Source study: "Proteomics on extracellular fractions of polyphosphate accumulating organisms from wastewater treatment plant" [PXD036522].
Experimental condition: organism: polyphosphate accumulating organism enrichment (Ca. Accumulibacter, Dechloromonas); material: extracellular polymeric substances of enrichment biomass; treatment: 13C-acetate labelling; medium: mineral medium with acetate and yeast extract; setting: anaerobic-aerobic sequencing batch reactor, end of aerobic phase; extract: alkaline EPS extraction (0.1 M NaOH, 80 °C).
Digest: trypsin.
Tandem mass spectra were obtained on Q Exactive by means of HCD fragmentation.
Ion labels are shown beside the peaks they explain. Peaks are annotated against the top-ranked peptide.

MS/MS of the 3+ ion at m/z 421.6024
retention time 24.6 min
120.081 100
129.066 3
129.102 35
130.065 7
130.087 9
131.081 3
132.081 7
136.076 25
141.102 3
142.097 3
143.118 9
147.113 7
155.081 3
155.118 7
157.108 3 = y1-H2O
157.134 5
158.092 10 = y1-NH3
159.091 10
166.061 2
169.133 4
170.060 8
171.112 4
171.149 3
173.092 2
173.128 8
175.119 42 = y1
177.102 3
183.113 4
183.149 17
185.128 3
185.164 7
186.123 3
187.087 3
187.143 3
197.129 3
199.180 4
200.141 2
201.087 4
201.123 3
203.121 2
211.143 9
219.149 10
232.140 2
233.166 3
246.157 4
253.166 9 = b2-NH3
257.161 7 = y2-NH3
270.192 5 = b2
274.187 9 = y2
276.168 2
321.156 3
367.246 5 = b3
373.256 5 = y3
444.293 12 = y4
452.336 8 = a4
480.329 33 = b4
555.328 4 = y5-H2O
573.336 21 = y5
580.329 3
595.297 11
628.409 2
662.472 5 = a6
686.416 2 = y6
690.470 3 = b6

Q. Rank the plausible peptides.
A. {"LRPLPIEAVVR": "99%"}